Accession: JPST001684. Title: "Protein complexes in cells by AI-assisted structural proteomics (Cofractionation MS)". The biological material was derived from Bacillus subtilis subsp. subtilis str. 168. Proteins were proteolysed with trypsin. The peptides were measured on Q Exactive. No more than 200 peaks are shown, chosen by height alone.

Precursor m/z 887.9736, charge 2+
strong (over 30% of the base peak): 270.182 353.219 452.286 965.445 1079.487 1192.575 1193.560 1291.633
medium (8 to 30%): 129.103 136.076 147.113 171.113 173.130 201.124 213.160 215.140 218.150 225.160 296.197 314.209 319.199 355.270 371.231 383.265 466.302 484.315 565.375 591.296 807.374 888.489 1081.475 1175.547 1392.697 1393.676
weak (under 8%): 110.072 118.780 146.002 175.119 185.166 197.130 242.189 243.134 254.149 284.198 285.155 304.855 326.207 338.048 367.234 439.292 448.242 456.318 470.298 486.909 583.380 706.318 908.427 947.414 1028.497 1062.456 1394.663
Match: IGVLTVLNGTTDE(me)ETAK
Match probability: 85%
PTMs: methylation on E13
Precursor mass error: -1.9 ppm
Matched intensity: 68%
Bond coverage: 15 of 16
From protein: Elongation factor Ts (tsf, P80700)
Organism: Bacillus subtilis
Neutral mass: 1773.933 Da
Order taken from the database: I1-G2
Annotated peaks: y1 at 147.113, y2 at 218.150, y3 at 319.199, y4 at 448.242, y5 at 591.296, y6 at 706.318, y7 at 807.374, y8 at 908.427, y9 at 965.445, y10 at 1079.487, y11 at 1192.575, y12 at 1291.633, y13 at 1392.697, b2 at 171.113, b3 at 270.182, b4 at 383.265, b5 at 484.315, b6 at 583.380, y1-H2O at 129.103, y2-NH3 at 201.124, y10-NH3 at 1062.456, y11-NH3 at 1175.547, b5-H2O at 466.302, b6-H2O at 565.375, a3 at 242.189, a4 at 355.270, a5 at 456.318, int VL-CO at 185.166, int LT-H2O at 197.130, int VL at 213.160, int LT at 215.140, int LNG at 285.155, int VLT-H2O at 296.197, int VLT at 314.209, int GVLT at 371.231